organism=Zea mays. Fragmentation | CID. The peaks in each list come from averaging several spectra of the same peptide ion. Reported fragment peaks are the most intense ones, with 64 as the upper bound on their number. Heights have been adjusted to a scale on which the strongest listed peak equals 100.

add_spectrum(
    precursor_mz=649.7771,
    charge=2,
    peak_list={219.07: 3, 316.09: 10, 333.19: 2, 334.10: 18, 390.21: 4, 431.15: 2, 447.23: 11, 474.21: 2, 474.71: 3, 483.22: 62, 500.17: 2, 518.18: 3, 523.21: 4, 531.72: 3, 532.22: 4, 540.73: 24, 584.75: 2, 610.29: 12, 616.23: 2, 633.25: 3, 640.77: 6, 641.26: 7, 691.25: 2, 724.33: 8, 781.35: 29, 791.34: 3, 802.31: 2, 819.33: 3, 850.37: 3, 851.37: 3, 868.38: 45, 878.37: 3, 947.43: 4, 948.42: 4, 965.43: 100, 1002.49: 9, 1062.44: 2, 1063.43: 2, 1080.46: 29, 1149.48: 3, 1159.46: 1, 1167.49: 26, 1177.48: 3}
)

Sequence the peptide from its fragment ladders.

For precursor m/z 649.7771 and charge 2+: neutral mass 1297.540 Da.

y series read C-terminus first; origin at water plus a proton (19.018):
y2 333.19: +314.17 = a gap that may be K + W (this step gives no order)
y3 390.21: +57.02 = G
y4 447.23: +57.02 = G
y5 610.29: +163.06 = Y
y6 724.33: +114.04 = N
y7 781.35: +57.02 = G
y8 868.38: +87.03 = S
y9 965.43: +97.05 = P
y10 1080.46: +115.03 = D
y11 1167.49: +87.03 = S
Intact peptide (MH+) less the final y ion: 131.06 = M

b series (read from the N-terminus; start 1.007, a proton):
b2 219.07: +218.06 = a gap that may be A + M(+15.99), or M + S (this step gives no order)
b3 334.10: +115.03 = D
b4 431.15: +97.05 = P
b5 518.18: +87.03 = S

These singly charged ions give only part of the sequence: MSDPSGNYGG{314.17}.

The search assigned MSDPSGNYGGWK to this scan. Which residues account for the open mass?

WK weighs 314.174, for the gap of 314.17.
Its calculated mass is 1297.540 Da, and the precursor gives 1297.540.

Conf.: 0.99
Peak identities:
y2: 333.19
y3: 390.21
y4: 447.23
y5: 610.29
y6: 724.33
y7: 781.35
y8: 868.38
y9: 965.43
y9^2+: 483.22
y10: 1080.46
y10^2+: 540.73
y11: 1167.49
b2: 219.07
b3: 334.10
b4: 431.15
b5: 518.18
y8-H2O: 850.37
y9-H2O: 947.43
y9-NH3: 948.42
y9-H2O^2+: 474.21
y9-NH3^2+: 474.71
y10-H2O: 1062.44
y10-NH3: 1063.43
y10-H2O^2+: 531.72
y10-NH3^2+: 532.22
y11-H2O: 1149.48
b3-H2O: 316.09
b5-H2O: 500.17
precursor-H2O^2+: 640.77
precursor-NH3^2+: 641.26